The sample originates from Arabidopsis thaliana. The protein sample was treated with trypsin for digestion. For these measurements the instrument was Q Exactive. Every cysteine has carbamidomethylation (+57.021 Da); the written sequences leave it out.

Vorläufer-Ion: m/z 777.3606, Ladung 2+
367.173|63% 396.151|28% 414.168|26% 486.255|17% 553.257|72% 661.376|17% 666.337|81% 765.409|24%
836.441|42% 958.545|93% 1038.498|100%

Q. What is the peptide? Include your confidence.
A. NTNWSDAVLWNPH
Confidence in the match: 0.99
Runners-up: none close

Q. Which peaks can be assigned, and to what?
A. y9 1038.498, y5 666.337, y4 553.257, y3 367.173, y7 836.441, y6 765.409